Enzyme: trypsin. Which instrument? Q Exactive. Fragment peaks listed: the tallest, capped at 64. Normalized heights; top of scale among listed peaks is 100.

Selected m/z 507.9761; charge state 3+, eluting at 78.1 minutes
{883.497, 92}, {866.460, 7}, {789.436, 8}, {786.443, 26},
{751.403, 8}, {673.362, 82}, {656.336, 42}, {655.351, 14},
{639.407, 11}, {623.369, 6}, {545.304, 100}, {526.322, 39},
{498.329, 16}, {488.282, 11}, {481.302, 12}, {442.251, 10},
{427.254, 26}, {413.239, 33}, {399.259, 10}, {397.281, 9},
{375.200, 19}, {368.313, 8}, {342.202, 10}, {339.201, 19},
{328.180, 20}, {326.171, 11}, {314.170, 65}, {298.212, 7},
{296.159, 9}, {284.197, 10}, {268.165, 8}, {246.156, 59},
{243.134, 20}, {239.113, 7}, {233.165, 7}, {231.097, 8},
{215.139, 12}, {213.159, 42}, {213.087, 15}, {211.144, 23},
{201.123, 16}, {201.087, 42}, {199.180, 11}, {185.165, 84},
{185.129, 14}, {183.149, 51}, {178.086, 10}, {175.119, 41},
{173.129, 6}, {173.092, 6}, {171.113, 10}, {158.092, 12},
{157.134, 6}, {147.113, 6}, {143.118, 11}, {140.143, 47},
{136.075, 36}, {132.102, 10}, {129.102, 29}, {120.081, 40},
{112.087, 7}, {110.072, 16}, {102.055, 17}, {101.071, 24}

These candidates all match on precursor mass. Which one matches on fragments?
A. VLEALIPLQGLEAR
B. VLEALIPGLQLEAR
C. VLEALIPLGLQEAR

VLEALIPLQGLEAR, option A. Matched b and y ions per candidate: 14 for A, 12 for B and 12 for C.

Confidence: good, 90%
Matched peaks: 101.071 is imm. Q | 102.055 is imm. E | 112.087 is imm. R-NH3 | 143.118 is internal-GL-CO | 157.134 is internal-AL-CO | 158.092 is y1-NH3 | 171.113 is internal-GL | 173.092 is internal-EA-CO | 175.119 is y1 | 183.149 is internal-IP-CO | 185.129 is internal-AL | 185.165 is a2 | 201.087 is internal-EA | 211.144 is internal-IP | 213.159 is b2 | 215.139 is internal-LE-CO | 243.134 is internal-LE | 246.156 is y2 | 296.159 is internal-LEA-H2O | 298.212 is internal-ALI | 314.170 is internal-LEA | 328.180 is y6-H2O^2 | 339.201 is internal-PLQ | 342.202 is b3 | 375.200 is y3 | 413.239 is b4 | 427.254 is internal-LEAL | 442.251 is y8^2 | 488.282 is y4 | 498.329 is a5 | 526.322 is b5 | 545.304 is y5 | 639.407 is b6 | 655.351 is y6-H2O | 656.336 is y6-NH3 | 673.362 is y6 | 786.443 is y7 | 883.497 is y8